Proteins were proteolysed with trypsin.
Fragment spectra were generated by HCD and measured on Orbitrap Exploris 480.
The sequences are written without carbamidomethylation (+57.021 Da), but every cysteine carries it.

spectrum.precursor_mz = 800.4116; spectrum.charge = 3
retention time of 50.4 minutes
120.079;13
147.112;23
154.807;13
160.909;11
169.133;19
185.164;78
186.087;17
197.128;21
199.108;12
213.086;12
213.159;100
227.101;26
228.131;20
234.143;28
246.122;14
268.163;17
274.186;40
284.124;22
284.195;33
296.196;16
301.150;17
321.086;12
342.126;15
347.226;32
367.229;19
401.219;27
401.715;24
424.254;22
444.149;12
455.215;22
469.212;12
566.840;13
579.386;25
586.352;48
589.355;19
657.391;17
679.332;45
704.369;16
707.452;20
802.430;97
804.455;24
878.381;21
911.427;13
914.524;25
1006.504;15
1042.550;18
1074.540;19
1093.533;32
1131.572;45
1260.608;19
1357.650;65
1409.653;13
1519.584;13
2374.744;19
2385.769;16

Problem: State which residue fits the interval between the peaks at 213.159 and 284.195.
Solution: The distance between the peaks is 71.036, which fits the residue mass of alanine (A), 71.037.

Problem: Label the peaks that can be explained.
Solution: 147.112 = y1 +K | 234.143 = y2 +S | 347.226 = y3 +L | 589.355 = y5 +EI | 704.369 = y6 +D | 401.219 = y7^2+ +P | 914.524 = y8 +I | 1074.540 = y9 +C | 1131.572 = y10 +G | 1260.608 = y11 +E | 1357.650 = y12 +P | 679.332 = y12^2+ | 213.159 = b2 +IV | 284.195 = b3 +A | 579.386 = b6 +PVV | 707.452 = b7 +Q | 1042.550 = b10 +SM[Oxidation]T | 185.164 = a2 | 169.133 = internal PV-CO | 197.128 = internal PV | 199.108 = internal TP | 213.086 = internal PD | 227.101 = internal PE | 228.131 = internal VQ | 268.163 = internal VAP | 284.124 = internal PEG | 296.196 = internal PVV | 342.126 = internal PDE | 367.229 = internal VAPV | 424.254 = internal PVVQ | 444.149 = internal PEGC

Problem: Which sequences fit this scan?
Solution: IVAPVVQSM[Oxidation]TPEGCIPDEILSK
Reliability: 99%

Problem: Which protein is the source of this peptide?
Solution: tRNA (32-2'-O)-methyltransferase regulator THADA (CELE_Y92H12A.5, W6RTG0), residues 651 to 672.

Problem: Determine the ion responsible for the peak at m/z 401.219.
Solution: m/z 401.219, ion y7^2+, the last 7 residues (PDEILSK), charge 2+.

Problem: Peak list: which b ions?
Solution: b2, b3, b6, b7 and b10.

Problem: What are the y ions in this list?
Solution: y1, y2, y3, y5, y6, y7, y8, y9, y10, y11 and y12.